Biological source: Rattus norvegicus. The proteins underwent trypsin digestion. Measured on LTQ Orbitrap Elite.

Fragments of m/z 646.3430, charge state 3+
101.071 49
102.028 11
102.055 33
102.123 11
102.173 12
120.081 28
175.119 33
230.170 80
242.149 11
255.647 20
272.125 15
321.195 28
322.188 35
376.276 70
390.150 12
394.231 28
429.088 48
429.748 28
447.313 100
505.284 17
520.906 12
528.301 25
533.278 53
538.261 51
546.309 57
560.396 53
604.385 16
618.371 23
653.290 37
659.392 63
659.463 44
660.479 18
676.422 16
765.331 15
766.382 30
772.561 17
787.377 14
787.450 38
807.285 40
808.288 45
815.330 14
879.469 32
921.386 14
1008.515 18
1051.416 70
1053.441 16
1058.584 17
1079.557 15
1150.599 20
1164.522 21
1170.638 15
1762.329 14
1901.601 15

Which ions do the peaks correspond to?
- 175.119: y1+
- 322.188: y2+
- 538.261: y4+
- 653.290: y5+
- 766.382: y6+
- 879.469: y7+
- 1008.515: y8+
- 1079.557: y9+
- 546.309: b3+
- 659.392: b4+
- 787.450: b5+
- 1058.584: b8+
- 528.301: b3-H2O+
- 272.125: int(AAE)
- 101.071: Q immonium
- 102.055: E immonium
- 120.081: F immonium
- 230.170: tag ion

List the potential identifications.
#1 (tmt)-QSTLQAAELIDSEFR [very high]